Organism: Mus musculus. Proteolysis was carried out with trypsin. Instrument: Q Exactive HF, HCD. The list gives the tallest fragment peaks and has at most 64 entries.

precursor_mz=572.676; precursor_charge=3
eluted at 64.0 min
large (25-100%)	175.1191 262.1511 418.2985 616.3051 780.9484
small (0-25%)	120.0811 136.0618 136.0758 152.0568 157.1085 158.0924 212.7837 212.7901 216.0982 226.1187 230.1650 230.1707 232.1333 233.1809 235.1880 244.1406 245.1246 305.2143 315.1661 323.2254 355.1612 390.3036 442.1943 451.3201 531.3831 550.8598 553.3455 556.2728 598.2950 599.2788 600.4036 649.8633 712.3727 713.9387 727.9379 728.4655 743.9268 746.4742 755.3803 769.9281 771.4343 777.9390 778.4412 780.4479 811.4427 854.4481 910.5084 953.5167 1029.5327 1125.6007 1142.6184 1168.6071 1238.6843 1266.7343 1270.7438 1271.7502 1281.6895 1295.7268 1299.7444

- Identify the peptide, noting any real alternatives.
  {"[TMTpro]-LLSQVVRPQESR": 0.99}

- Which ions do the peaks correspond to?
  157.1085  y1-H2O
158.0924  y1-NH3
175.1191  y1
216.0982  int. SQ
226.1187  int. PQ
244.1406  y2-H2O
245.1246  y2-NH3
262.1511  y2
305.2143  intact tag
315.1661  int. SQV
355.1612  int. PQE
390.3036  a1
418.2985  b1
442.1943  int. PQES
531.3831  b2
550.8598  b7^2
598.2950  y5-H2O
599.2788  y5-NH3
600.4036  b3-H2O
616.3051  y5
649.8633  y11^2
727.9379  b10^2
728.4655  b4-H2O
746.4742  b4
755.3803  y6-NH3
854.4481  y7-NH3
953.5167  y8-NH3
1168.6071  y10-NH3
1281.6895  y11-NH3

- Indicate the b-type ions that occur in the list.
  b1, b2, b4, b7 and b10.

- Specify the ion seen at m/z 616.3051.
  The peak at m/z 616.3051 belongs to y5, i.e. the last 5 residues (PQESR), charge 1+.